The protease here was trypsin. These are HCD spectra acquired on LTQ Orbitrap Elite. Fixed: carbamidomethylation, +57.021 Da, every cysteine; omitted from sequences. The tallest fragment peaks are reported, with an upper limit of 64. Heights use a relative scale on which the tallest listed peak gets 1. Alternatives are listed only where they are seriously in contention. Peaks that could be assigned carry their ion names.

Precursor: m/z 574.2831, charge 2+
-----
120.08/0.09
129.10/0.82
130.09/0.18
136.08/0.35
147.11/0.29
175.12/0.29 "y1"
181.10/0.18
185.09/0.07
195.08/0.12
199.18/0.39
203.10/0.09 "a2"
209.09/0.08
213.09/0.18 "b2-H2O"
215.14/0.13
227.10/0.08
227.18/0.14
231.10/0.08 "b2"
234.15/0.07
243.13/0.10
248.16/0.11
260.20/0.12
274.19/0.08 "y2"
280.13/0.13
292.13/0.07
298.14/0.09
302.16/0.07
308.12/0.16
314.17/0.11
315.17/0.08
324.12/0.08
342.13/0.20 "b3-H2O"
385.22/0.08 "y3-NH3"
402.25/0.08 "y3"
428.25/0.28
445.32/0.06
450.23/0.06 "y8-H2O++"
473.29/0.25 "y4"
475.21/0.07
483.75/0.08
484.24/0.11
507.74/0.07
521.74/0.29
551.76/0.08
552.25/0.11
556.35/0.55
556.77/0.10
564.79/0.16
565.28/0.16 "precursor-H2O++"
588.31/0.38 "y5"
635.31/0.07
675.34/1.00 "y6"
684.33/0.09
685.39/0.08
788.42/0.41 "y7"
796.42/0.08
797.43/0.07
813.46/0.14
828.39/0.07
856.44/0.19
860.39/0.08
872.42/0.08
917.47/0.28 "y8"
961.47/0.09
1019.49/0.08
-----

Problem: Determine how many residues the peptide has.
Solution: Residue count: 10.

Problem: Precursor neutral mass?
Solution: It comes to 1146.552 Da, via (m/z − 1.00728) × 2.

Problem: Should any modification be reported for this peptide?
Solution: Negative.

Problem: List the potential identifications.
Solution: ETELSDAQVR (99%)

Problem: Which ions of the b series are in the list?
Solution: b2.

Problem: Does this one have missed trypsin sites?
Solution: None present.